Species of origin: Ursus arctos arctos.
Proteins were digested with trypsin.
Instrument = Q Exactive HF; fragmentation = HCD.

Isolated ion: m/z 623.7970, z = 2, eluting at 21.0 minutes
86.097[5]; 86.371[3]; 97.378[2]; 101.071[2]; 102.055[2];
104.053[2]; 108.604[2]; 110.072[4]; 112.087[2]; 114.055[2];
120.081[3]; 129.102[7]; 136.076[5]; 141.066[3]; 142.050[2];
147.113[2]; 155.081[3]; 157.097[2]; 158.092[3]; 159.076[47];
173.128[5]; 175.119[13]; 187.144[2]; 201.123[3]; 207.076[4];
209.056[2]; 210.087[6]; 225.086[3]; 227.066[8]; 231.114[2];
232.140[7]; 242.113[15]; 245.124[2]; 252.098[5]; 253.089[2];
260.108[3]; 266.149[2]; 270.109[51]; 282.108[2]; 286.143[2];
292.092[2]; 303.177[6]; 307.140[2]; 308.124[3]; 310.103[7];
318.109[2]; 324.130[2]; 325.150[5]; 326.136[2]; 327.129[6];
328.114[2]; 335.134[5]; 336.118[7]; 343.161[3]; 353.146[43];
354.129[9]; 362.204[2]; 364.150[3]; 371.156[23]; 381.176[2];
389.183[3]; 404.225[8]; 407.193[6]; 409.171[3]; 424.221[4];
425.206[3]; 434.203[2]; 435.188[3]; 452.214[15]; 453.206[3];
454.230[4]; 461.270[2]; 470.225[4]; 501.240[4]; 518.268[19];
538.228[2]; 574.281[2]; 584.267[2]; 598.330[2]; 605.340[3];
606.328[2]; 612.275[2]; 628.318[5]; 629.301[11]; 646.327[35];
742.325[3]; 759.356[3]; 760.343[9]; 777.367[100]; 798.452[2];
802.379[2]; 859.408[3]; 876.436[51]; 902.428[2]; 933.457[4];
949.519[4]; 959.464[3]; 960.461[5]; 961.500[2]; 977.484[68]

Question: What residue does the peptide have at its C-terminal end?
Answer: Arginine, i.e. R.

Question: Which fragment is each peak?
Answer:
| m/z | ion |
|---|---|
| 101.071 | imm. Q |
| 104.053 | imm. M |
| 112.087 | imm. R-NH3 |
| 114.055 | a1 |
| 142.050 | b1 |
| 158.092 | y1-NH3 |
| 173.128 | int(TV-CO) |
| 175.119 | y1 |
| 201.123 | int(TV) |
| 232.140 | y2 |
| 242.113 | a2 |
| 252.098 | b2-H2O |
| 260.108 | int(MQ) |
| 270.109 | b2 |
| 303.177 | y3 |
| 343.161 | a3 |
| 353.146 | b3-H2O |
| 354.129 | b3-NH3 |
| 371.156 | b3 |
| 389.183 | y7++ |
| 404.225 | y4 |
| 452.214 | b4-H2O |
| 470.225 | b4 |
| 501.240 | y5-NH3 |
| 518.268 | y5 |
| 628.318 | y6-H2O |
| 629.301 | y6-NH3 |
| 646.327 | y6 |
| 759.356 | y7-H2O |
| 760.343 | y7-NH3 |
| 777.367 | y7 |
| 859.408 | y8-NH3 |
| 876.436 | y8 |
| 959.464 | y9-H2O |
| 960.461 | y9-NH3 |
| 977.484 | y9 |

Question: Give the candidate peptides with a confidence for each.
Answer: {"[Delta:H(2)C(2)]-DQTVMQNTAGR": "strong, 85%"}

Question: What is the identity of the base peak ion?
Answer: The peak at m/z 777.367 belongs to y7, i.e. the last 7 residues (MQNTAGR), charge 1+.

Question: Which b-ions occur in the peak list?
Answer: b1, b2, b3 and b4.

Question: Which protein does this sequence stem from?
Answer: Serotransferrin (TF, A0A452RUE7, Ursus americanus), residues 565 to 575; it is shared, with other genes numbering 2.